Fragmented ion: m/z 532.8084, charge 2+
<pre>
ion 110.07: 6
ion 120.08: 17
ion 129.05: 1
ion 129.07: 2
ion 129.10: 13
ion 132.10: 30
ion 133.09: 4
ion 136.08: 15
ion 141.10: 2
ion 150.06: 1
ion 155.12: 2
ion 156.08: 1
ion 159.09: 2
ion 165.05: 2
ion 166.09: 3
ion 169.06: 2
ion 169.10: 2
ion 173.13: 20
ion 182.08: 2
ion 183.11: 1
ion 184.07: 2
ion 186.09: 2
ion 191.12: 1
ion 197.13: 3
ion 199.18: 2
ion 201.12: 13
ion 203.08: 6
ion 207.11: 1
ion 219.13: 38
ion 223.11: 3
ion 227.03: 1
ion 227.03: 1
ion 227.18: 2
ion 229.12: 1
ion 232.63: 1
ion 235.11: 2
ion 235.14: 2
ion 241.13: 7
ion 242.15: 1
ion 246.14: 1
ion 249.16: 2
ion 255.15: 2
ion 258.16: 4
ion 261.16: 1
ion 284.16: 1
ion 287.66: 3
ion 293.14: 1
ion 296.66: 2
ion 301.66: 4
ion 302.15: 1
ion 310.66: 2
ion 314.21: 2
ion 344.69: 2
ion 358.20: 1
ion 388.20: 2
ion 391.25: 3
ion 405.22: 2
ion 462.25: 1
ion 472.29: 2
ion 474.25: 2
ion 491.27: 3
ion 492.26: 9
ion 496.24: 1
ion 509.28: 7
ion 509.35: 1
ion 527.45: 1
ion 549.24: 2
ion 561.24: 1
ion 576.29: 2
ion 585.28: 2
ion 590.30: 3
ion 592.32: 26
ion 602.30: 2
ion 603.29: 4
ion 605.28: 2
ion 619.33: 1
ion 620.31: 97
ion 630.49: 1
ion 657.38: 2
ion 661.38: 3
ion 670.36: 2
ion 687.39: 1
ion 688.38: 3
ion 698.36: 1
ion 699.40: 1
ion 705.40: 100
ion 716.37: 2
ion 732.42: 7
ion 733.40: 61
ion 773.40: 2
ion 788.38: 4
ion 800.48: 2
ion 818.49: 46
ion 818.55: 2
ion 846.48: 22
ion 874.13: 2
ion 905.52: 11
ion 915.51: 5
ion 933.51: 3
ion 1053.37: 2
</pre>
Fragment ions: 705.40 is a6 | 620.31 is b5 | 733.40 is b6 | 818.49 is a7 | 219.13 is y2 | 132.10 is y1 | 592.32 is a5 | 846.48 is b7 | 120.08 is imm. F | 201.12 is y2-H2O | 905.52 is a8 | 492.26 is b4 | 241.13 is b2-NH3 | 915.51 is b8-H2O | 258.16 is b2 | 301.66 is b5-H2O++ | 603.29 is b5-NH3 | 933.51 is b8 | 310.66 is b5++ | 199.18 is int(IL-CO) | 602.30 is b5-H2O | 474.25 is b4-H2O | 716.37 is b6-NH3 | 405.22 is b3 | 388.20 is b3-NH3 | 227.18 is int(IL) | 235.11 is int(FS) | 314.21 is y3-H2O | 207.11 is int(FS-CO) | 302.15 is b5-NH3++ | 242.15 is int(QI) | 358.20 is b6-H2O++
Proposed peptides:
* TRFSQILSL (0.99)
Elemental formula: C48H81N13O14
Calculated mass: 1063.6026 Da
Precursor error: -0.3 ppm
Explained intensity: 73%
Backbone bonds with an ion: 7 of 8
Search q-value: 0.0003
Protein: Unconventional myosin-XVIIIa (MYO18A, Q92614)
Location: 554-562
Species: Homo sapiens
Precursor neutral mass: 1063.602 Da

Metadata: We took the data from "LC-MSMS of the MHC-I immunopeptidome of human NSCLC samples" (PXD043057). Source species: Homo sapiens. No enzymatic digestion preceded the measurement of these peptides. What were the spectra measured on? orbitrap.